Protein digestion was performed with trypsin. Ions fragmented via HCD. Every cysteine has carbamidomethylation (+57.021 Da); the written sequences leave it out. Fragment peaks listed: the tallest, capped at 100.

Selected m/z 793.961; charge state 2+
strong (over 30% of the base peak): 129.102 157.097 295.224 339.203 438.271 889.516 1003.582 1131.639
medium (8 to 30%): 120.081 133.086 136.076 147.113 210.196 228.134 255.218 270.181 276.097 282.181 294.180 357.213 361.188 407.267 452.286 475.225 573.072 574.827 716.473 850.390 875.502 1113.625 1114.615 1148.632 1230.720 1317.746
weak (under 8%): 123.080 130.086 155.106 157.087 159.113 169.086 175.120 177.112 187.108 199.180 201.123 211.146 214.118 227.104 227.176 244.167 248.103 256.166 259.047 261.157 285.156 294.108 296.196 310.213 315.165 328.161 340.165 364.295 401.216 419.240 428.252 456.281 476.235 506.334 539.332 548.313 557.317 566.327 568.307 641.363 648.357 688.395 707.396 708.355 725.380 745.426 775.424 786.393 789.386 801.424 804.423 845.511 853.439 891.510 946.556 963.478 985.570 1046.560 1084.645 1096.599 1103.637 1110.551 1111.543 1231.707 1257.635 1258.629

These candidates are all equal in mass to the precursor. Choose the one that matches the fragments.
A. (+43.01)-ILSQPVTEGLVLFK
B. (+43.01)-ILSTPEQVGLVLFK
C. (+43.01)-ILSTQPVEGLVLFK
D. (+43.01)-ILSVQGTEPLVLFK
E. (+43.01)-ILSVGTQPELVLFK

D
Looking at matched b and y ions, we get 9 for A, 10 for B, 9 for C, 17 for D and 13 for E.

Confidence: 99%
Explained peaks: b3-H2O at 339.203; b1 at 157.097; y9 at 1003.582; b4-H2O at 438.271; y10 at 1131.639; a1 at 129.102; y10-NH3 at 1114.615; b2 at 270.181; immonium F at 120.081; b3 at 357.213; y6 at 716.473; y3 at 407.267; y1 at 147.113; y2 at 294.180; y12 at 1317.746; y10-H2O at 1113.625; int(VQ) at 228.134; y11 at 1230.720; y8 at 946.556; y10-H2O^2+ at 557.317; y1-NH3 at 130.086; int(SV) at 187.108; y7 at 845.511; int(LS) at 201.123; y4 at 506.334; y9-H2O at 985.570; int(SVQ) at 315.165; int(SV-CO) at 159.113; b4 at 456.281; int(PL) at 211.146; int(VQG) at 285.156; y10^2+ at 566.327; y13-NH3^2+ at 707.396; int(PLV) at 310.213; int(LSVQ) at 428.252; b6 at 641.363; int(LF) at 261.157; int(EP) at 227.104; b7-NH3 at 725.380; b8-H2O at 853.439